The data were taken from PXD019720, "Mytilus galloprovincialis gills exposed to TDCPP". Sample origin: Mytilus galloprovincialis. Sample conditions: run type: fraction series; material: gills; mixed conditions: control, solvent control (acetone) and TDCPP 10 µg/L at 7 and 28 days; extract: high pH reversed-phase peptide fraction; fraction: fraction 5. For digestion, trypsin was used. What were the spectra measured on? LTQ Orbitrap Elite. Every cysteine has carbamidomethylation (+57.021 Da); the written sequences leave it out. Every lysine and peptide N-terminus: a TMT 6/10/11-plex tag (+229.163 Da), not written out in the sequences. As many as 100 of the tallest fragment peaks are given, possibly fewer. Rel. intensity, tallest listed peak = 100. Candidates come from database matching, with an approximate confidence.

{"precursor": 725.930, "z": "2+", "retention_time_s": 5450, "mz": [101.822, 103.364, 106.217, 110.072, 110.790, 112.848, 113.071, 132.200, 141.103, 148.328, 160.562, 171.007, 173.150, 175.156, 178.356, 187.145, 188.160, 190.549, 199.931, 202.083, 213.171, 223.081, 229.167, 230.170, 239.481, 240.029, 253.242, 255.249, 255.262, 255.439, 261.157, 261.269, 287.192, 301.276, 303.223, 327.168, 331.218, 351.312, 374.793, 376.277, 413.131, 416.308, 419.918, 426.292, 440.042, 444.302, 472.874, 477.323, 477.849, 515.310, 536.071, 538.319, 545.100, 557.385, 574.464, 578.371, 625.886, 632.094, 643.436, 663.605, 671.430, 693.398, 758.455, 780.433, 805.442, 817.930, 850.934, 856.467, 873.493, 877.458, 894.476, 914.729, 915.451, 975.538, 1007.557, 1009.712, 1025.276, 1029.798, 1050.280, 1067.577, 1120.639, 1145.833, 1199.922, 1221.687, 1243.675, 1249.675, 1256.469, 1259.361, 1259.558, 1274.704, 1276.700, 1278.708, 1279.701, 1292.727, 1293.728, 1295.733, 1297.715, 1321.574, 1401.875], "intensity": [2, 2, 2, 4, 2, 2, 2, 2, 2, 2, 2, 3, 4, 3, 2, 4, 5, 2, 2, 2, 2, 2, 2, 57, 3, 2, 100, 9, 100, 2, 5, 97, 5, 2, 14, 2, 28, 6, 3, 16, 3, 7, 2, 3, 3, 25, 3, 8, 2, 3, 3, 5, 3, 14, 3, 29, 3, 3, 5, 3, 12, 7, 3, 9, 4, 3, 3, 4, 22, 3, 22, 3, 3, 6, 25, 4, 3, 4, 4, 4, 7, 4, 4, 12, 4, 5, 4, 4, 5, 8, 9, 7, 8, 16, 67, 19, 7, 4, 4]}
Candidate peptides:
1. TLLNSDTTK (near certain, 99%)
Modifications: only the fixed ones
Chemical formula: C57[13C]8H113N13[15N]2O21
Calculated mass: 1449.8445 Da
Cleavages seen: 8 of 8
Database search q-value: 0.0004
Protein's organism: Mytilus galloprovincialis
Precursor neutral mass: 1449.845 Da
Order not shown by the fragments: none
Fragment ions: 376.277 y_1 | 477.323 y_2 | 578.371 y_3 | 693.398 y_4 | 780.433 y_5 | 894.476 y_6 | 1007.557 y_7 | 1120.639 y_8 | 331.218 b_1 | 444.302 b_2 | 557.385 b_3 | 671.430 b_4 | 758.455 b_5 | 873.493 b_6 | 426.292 b_2-H2O | 856.467 b_6-NH3 | 303.223 a_1 | 416.308 a_2 | 643.436 a_4 | 230.170 tag ion